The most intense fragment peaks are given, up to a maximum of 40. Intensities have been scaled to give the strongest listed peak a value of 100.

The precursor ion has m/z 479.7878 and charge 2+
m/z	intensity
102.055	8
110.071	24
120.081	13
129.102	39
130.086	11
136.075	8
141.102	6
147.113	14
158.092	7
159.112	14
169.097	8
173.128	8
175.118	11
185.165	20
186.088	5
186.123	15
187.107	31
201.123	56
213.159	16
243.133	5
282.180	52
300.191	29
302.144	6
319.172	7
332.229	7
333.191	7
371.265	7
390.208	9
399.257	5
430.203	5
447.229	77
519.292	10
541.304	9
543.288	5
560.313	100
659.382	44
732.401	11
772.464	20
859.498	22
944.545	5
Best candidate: VSLVLGAGSR
Conf.: confident
Mods: none
Calculated monoisotopic mass: 957.5607 Da
Share of listed intensity explained: 75%
Backbone bonds with an ion: 8 of 9
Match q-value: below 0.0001
From protein: AT02348p (UQCR-C2, Q9VV75)
Residues: 55-64
Protein's organism: Drosophila melanogaster
Neutral mass: 957.561 Da
Residues whose order the peaks leave open: G8-S9
Annotation:
y1-NH3	158.092
a2	159.112
b2-H2O	169.097
internal SL-CO	173.128
y1	175.118
internal LV-CO	185.165
internal GAG	186.088
b2	187.107
internal SL	201.123
internal LV	213.159
b3-H2O	282.180
b3	300.191
y3-NH3	302.144
y3	319.172
a4	371.265
y4	390.208
b4	399.257
y5-NH3	430.203
y5	447.229
y6-NH3	543.288
y6	560.313
y7	659.382
y8	772.464
y9	859.498

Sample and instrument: Source organism: Drosophila melanogaster. Digest: trypsin. Mass spectrometer Q Exactive, fragmentation HCD.